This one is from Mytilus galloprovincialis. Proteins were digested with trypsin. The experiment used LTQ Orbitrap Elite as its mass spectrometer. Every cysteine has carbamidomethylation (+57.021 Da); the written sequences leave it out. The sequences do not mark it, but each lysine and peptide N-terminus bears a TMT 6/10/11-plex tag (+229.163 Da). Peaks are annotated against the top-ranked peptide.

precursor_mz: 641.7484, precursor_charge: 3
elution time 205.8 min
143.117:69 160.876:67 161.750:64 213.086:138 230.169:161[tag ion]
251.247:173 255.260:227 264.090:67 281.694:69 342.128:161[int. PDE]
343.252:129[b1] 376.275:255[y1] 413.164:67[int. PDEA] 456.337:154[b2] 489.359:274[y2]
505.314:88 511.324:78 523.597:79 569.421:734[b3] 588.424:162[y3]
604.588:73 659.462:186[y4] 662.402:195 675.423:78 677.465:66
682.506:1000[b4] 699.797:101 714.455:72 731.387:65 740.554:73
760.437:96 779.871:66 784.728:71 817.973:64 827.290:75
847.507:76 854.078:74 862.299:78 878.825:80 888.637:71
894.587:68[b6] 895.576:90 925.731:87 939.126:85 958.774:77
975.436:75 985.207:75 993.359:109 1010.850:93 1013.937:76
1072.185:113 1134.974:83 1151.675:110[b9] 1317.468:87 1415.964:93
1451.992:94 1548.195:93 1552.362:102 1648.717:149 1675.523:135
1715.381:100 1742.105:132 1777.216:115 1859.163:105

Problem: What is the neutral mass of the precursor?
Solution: 1922.223 Da, the result of (m/z minus 1.00728) times 3.

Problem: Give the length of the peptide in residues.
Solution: Residues: 14.

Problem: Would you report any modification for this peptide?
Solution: No reportable modification.

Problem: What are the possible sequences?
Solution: IIIIPDEAGLAVLK (99%)

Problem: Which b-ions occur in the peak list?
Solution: b1, b2, b3, b4, b6 and b9.

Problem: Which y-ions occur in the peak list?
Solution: y1, y2, y3 and y4.